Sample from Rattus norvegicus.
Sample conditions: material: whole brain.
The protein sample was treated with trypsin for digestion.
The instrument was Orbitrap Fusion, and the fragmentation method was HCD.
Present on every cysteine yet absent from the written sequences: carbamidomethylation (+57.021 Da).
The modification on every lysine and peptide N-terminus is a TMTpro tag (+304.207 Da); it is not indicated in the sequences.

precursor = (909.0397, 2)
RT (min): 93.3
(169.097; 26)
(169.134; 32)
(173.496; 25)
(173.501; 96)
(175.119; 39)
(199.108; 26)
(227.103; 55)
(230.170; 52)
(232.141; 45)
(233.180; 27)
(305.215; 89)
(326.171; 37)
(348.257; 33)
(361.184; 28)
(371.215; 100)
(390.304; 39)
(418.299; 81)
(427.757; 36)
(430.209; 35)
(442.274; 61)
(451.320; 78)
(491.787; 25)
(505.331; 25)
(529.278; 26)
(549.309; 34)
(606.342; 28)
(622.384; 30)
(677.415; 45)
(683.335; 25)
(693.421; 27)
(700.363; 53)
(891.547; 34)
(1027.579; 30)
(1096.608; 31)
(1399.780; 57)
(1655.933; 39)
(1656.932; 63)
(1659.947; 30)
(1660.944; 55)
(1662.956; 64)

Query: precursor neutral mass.
The value is 1816.065 Da, the product of (m/z − 1.00728) and 2.

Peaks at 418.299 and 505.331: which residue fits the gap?
Subtraction gives 87.032, which matches the residue mass of serine (S) (87.032).

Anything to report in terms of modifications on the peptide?
No, there is none to report.

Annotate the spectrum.
175.119 → y1
232.141 → y2
305.215 → cleaved tag
361.184 → y3
390.304 → a1
418.299 → b1
505.331 → b2
677.415 → b4
683.335 → y6-NH3
700.363 → y6
891.547 → b6
1027.579 → y9
1399.780 → y13

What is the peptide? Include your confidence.
* LSTAITLLPLEEGR | 99%

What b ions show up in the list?
b1, b2, b4 and b6.

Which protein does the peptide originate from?
Pleckstrin homology-like domain, family B, member 1 (Phldb1, A0ABK0LXJ5), residues 165 to 178.

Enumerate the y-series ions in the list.
y1, y2, y3, y6, y9 and y13.